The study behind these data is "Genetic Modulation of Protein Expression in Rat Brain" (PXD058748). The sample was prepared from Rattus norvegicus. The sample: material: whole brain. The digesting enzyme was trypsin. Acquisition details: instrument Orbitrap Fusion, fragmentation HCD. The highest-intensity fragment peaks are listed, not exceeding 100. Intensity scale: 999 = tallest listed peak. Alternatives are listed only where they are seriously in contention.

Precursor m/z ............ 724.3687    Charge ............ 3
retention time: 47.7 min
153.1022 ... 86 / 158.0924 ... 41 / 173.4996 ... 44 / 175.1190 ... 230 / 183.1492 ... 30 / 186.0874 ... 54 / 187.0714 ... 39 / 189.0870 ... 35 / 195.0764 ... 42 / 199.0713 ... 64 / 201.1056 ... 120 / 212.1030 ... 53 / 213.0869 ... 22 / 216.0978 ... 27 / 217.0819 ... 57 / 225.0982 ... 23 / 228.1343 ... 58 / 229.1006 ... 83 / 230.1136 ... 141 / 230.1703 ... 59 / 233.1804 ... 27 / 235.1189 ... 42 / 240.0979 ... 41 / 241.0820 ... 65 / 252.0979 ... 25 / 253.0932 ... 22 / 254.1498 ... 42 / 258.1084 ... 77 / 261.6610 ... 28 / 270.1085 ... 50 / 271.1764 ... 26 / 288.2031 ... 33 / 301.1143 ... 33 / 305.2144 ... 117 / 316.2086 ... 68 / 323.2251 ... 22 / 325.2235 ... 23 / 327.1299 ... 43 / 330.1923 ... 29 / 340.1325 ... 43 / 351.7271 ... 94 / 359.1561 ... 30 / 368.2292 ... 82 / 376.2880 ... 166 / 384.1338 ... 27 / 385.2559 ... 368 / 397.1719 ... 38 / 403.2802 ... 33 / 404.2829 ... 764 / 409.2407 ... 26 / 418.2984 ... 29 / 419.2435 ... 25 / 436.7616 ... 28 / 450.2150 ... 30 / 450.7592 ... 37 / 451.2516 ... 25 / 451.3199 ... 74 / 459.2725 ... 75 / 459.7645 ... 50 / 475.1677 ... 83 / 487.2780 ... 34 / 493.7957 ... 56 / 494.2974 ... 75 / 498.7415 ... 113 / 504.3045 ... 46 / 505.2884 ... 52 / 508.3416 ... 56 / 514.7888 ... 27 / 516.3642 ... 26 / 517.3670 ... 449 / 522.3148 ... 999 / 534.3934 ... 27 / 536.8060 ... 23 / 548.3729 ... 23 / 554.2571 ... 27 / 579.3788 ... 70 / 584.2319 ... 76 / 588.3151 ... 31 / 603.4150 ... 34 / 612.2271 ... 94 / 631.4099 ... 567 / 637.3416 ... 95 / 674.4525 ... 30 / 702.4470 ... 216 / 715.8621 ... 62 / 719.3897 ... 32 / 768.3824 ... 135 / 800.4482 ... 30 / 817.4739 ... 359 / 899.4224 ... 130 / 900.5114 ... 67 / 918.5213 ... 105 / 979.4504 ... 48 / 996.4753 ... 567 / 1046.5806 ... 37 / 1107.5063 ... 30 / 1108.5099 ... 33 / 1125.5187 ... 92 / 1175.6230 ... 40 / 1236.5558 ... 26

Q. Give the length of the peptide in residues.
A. It contains 16 residues.

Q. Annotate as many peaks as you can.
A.
522.31: y4+
404.28: b1+
631.41: b3+
996.48: y8+
517.37: b2+
385.26: y3+
817.47: b5+
175.12: y1+
702.45: b4+
376.29: a1+
230.11: int(TQ)
768.38: y6+
899.42: y7+
201.11: int(PM-CO)
305.21: tag ion
498.74: y8++
918.52: b6+
637.34: y5+
612.23: int(PMMDH)
1125.52: y9+
229.10: int(PM)
475.17: int(PMMD)
368.23: y3-NH3+
258.11: int(QE)
900.51: b6-H2O+
199.07: int(DT-H2O)
228.13: int(LN)
217.08: int(DT)
186.09: int(NA)
212.10: int(TQ-H2O)
505.29: y4-NH3+
979.45: y8-NH3+
504.30: y4-H2O+
235.12: int(HP)
158.09: y1-NH3+
240.10: int(QE-H2O)
1175.62: b8+
187.07: int(AD)
1046.58: b7+
189.09: int(DT-CO)
603.42: a3+
288.20: y2+
1108.51: y9-H2O+ 13C
301.11: int(NAD)
674.45: a4+
450.22: y7++
1107.51: y9-H2O+
800.45: b5-NH3+
359.16: int(TQE)
261.66: y4++
554.26: y9-H2O++
384.13: int(MDH)
1236.56: y10-NH3+
271.18: y2-NH3+
225.10: int(DH-CO)
253.09: int(DH)

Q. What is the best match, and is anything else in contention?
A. (+304.21)-VLNADTQEPMMDHPLR
Certainty: almost certain, 99%
Could also be: nothing close

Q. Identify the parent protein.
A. Amyloid-beta A4 precursor protein-binding family A member 1 (Apba1, O35430), residues 530 to 545.